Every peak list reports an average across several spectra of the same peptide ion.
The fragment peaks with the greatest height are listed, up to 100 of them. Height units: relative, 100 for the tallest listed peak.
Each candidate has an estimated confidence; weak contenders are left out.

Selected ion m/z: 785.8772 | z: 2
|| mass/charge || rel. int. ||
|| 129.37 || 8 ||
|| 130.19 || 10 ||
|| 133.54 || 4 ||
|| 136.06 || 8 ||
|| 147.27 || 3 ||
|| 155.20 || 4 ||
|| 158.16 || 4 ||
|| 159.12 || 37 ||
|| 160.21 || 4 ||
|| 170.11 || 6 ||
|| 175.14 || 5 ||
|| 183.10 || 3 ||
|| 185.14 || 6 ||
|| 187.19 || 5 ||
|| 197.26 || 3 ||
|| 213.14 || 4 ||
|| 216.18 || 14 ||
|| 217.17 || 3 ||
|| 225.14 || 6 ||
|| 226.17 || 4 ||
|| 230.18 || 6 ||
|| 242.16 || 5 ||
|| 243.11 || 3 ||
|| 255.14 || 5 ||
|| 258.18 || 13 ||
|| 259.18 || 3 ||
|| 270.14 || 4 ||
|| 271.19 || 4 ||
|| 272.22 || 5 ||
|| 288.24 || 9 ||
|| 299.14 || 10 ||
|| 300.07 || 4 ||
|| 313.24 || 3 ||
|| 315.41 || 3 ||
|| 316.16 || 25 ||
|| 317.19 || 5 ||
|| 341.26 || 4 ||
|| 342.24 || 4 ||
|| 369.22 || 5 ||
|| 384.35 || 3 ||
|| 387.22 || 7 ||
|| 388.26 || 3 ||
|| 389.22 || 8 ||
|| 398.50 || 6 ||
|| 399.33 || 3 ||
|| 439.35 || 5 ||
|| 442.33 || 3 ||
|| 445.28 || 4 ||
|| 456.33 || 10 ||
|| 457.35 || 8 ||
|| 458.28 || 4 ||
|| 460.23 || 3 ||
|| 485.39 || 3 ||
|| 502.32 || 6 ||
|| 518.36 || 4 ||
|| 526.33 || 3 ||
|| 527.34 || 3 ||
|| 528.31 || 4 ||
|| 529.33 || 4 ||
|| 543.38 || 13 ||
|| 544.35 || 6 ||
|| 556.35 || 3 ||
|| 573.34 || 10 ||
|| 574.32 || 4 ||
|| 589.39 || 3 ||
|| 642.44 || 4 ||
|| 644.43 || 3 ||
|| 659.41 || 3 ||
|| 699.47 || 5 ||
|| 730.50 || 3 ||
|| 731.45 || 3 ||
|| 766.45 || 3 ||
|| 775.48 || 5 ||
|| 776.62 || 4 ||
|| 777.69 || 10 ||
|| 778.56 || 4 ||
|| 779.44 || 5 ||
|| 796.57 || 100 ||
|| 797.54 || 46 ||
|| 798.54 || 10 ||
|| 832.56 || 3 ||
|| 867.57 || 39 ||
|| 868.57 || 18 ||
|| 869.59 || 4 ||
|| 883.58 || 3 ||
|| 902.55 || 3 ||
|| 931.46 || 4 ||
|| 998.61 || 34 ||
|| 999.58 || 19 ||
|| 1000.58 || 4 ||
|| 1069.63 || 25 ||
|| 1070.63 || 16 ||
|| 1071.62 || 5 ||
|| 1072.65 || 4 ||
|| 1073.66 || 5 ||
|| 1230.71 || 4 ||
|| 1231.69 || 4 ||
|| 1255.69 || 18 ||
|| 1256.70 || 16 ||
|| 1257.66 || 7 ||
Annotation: 175.14 -> y1; 272.22 -> y2; 456.33 -> y4; 543.38 -> y5; 642.44 -> y6; 699.47 -> y7; 796.57 -> y8; 867.57 -> y9; 998.61 -> y10; 1069.63 -> y11; 1255.69 -> y12; 316.16 -> b2; 502.32 -> b3; 573.34 -> b4; 775.48 -> b6; 158.16 -> y1-17; 439.35 -> y4-17; 779.44 -> y8-17; 299.14 -> b2-17; 288.24 -> a2; 544.35 -> y5 iso1; 574.32 -> b4 iso1; 797.54 -> y8 iso1; 868.57 -> y9 iso1; 999.58 -> y10 iso1; 1070.63 -> y11 iso1; 1256.70 -> y12 iso1
Peptide matches: {"WEWAMAPGVSPSPR": "99%"}
Modified residues: none | Matched intensity: 55%

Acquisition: The sample was sourced from Zea mays. Fragmentation | HCD. Fragment tolerance: 0.5 m/z.